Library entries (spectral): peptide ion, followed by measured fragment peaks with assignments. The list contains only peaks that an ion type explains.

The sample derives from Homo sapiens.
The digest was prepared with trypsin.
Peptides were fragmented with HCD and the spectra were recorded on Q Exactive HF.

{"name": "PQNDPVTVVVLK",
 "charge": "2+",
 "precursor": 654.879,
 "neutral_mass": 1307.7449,
 "mz_array": [226.118,455.188,147.112,260.196,129.102,198.123,854.569,397.243,130.086,496.312,359.264,458.333,734.344,280.165,438.161,298.176,658.449,340.161,752.354,197.128,595.379,851.421,169.133,300.191,201.123,651.308,1083.641,358.135,213.160,242.186,199.144,399.260,757.517,557.400,834.397,833.414,185.164,173.128,1049.557],
 "intensity_array": [100,97,85,68,59,55,50,46,40,40,36,36,33,32,32,32,29,29,28,28,23,22,22,19,19,15,14,14,14,14,14,14,13,12,12,12,11,11,11],
 "assignment": ["b2","b4","y1","y2","y1-H2O","a2","y8","internal PVTV","y1-NH3","internal PVTVV","y3","y4","b7-H2O","internal PVT-H2O","b4-NH3","internal PVT","y6","b3","b7","internal PV","internal PVTVVV","b8","internal PV-CO","internal VTV","internal VT","b6","y10","internal QND","internal VL","y2-H2O","internal VV","internal VTVV","y7","y5","b8-NH3","b8-H2O","internal VL-CO","internal VT-CO","b10"]}
Certainty: 99%